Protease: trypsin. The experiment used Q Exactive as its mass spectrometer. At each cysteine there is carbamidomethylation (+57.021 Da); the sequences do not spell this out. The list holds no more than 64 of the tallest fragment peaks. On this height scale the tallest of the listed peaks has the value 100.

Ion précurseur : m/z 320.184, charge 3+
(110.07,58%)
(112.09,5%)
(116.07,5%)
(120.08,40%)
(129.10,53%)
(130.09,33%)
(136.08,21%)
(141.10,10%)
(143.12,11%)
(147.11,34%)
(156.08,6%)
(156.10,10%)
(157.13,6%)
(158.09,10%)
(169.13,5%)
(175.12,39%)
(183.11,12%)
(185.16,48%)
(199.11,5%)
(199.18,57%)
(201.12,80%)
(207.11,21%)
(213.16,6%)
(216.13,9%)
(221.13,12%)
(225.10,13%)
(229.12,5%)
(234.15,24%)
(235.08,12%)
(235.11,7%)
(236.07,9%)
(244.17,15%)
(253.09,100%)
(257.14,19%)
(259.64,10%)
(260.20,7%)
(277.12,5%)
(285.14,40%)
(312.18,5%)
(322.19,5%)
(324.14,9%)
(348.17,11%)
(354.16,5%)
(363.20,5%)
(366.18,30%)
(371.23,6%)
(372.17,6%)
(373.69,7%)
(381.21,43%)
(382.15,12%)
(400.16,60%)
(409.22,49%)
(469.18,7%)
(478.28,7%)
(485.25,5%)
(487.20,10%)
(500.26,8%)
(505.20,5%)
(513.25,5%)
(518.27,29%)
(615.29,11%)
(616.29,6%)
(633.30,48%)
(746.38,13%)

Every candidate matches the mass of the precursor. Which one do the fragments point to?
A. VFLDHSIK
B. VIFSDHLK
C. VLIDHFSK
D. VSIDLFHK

C, VLIDHFSK.

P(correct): 99%
Matched peaks: 110.07 is imm(H); 120.08 is imm(F); 129.10 is y1-H2O+; 130.09 is y1-NH3+; 147.11 is y1+; 185.16 is a2+; 213.16 is b2+; 216.13 is y2-H2O+; 234.15 is y2+; 259.64 is y4++; 354.16 is HFS-H2O internal; 363.20 is b6++; 366.18 is IDH internal; 372.17 is HFS internal; 373.69 is y6++; 381.21 is y3+; 400.16 is DHF internal; 487.20 is DHFS internal; 500.26 is y4-H2O+; 513.25 is IDHF internal; 518.27 is y4+; 615.29 is y5-H2O+; 633.30 is y5+; 746.38 is y6+